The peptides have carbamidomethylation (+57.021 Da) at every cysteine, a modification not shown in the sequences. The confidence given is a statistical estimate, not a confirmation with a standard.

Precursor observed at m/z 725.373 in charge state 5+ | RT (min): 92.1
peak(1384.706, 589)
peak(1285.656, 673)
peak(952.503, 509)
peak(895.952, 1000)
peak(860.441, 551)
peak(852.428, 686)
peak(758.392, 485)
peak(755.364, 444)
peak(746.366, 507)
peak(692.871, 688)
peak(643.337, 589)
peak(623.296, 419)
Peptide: GDKKTPEVDQFYTPLLSSTMVSDELERPNVVK [0.90]
PTMs: none | Elemental formula: C159H256N40O54S | Calculated mass: 3621.8236 Da | Intensity explained: 94% | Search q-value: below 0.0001 | Taxon: Streptococcus mutans | Order taken from the database: G1-V8, D9-T13, P14-L15, S18-T19, S22-K32
Fragment annotation: 1285.656 [y11]; 643.337 [y11²⁺]; 692.871 [y12²⁺]; 758.392 [y13²⁺]; 852.428 [y15²⁺]; 895.952 [y16²⁺]; 952.503 [y17²⁺]; 1384.706 [y24²⁺]; 755.364 [b13²⁺]; 860.441 [b15²⁺]; 746.366 [b13-H2O²⁺]

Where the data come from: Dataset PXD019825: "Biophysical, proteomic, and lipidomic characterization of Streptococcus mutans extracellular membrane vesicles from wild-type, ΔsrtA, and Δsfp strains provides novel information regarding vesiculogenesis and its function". The sample originates from Streptococcus mutans serotype C. Recorded for this sample: material: cytoplasmic membrane; medium: Terleckyj defined medium; genotype: srtA deletion. The enzyme used for digestion was trypsin. The experiment used Q Exactive HF as its mass spectrometer.